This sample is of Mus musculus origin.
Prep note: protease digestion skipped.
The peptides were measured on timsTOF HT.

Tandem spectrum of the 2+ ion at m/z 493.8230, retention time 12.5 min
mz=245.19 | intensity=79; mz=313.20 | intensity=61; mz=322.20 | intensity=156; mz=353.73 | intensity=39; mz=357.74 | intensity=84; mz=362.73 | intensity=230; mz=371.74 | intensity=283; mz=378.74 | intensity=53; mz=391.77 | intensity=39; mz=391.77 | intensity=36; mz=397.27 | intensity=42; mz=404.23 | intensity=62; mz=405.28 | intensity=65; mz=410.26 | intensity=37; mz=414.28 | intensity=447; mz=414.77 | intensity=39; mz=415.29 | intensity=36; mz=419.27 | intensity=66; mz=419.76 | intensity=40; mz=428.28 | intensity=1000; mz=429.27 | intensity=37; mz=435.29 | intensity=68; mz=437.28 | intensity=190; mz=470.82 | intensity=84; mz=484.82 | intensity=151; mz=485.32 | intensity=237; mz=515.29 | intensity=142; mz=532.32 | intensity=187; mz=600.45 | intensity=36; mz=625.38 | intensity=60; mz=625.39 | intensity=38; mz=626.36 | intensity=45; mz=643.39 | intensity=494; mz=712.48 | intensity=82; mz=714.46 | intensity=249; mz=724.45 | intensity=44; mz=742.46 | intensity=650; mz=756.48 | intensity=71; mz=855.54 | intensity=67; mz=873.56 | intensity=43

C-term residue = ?
Leucine or isoleucine (L/I)

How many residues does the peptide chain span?
8 residues long.

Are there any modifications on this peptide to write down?
Affirmative: acetylation on the N-terminus.

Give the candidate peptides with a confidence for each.
[+42.0106]-TSRKKVLL, probability 98%

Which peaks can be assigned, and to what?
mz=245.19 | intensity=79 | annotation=y2; mz=313.20 | intensity=61 | annotation=b5-H2O^2+; mz=322.20 | intensity=156 | annotation=b5^2+; mz=353.73 | intensity=39 | annotation=none; mz=357.74 | intensity=84 | annotation=none; mz=362.73 | intensity=230 | annotation=b6-H2O^2+; mz=371.74 | intensity=283 | annotation=b6^2+; mz=378.74 | intensity=53 | annotation=none; mz=391.77 | intensity=39 | annotation=none; mz=391.77 | intensity=36 | annotation=none; mz=397.27 | intensity=42 | annotation=none; mz=404.23 | intensity=62 | annotation=none; mz=405.28 | intensity=65 | annotation=none; mz=410.26 | intensity=37 | annotation=none; mz=414.28 | intensity=447 | annotation=none; mz=414.77 | intensity=39 | annotation=none; mz=415.29 | intensity=36 | annotation=none; mz=419.27 | intensity=66 | annotation=b7-H2O^2+; mz=419.76 | intensity=40 | annotation=b7-NH3^2+; mz=428.28 | intensity=1000 | annotation=b7^2+; mz=429.27 | intensity=37 | annotation=none; mz=435.29 | intensity=68 | annotation=none; mz=437.28 | intensity=190 | annotation=none; mz=470.82 | intensity=84 | annotation=none; mz=484.82 | intensity=151 | annotation=prec-H2O^2+; mz=485.32 | intensity=237 | annotation=prec-NH3^2+; mz=515.29 | intensity=142 | annotation=b4; mz=532.32 | intensity=187 | annotation=none; mz=600.45 | intensity=36 | annotation=y5; mz=625.38 | intensity=60 | annotation=b5-H2O; mz=625.39 | intensity=38 | annotation=none; mz=626.36 | intensity=45 | annotation=b5-NH3; mz=643.39 | intensity=494 | annotation=b5; mz=712.48 | intensity=82 | annotation=none; mz=714.46 | intensity=249 | annotation=a6; mz=724.45 | intensity=44 | annotation=b6-H2O; mz=742.46 | intensity=650 | annotation=b6; mz=756.48 | intensity=71 | annotation=none; mz=855.54 | intensity=67 | annotation=b7; mz=873.56 | intensity=43 | annotation=none

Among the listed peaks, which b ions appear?
b4, b5, b6 and b7.

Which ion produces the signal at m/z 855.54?
The ion observed at m/z 855.54 is b7. It represents the first 7 residues (TSRKKVL), charge 1+.

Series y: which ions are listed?
y2 and y5.